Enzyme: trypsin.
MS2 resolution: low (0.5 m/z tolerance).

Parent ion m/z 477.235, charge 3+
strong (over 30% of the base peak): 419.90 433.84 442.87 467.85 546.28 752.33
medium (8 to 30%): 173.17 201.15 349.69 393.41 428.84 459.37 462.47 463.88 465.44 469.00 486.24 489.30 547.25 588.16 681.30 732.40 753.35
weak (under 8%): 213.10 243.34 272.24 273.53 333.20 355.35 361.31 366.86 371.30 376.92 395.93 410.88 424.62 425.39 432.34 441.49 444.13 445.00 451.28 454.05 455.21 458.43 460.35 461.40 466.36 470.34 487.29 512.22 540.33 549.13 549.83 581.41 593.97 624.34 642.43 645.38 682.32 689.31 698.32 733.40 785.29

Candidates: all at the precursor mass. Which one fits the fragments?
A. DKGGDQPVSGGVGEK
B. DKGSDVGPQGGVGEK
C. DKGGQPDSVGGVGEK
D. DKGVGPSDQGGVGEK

C
Count of matched b and y ions: 13 for A, 10 for B, 19 for C and 10 for D.

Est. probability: 99%
Fragment ions:
- 333.20: y3
- 349.69: b7 2+
- 366.86: y8 2+
- 393.41: b8 2+
- 432.34: y4
- 433.84: b9-H2O 2+
- 442.87: b9 2+
- 462.47: b10-H2O 2+
- 463.88: y10-H2O 2+
- 486.24: b5
- 487.29: b5 isotope
- 489.30: y5
- 546.28: y6
- 547.25: y6 isotope
- 593.97: y13 2+
- 645.38: y7
- 698.32: b7
- 732.40: y8
- 733.40: y8 isotope
- 785.29: b8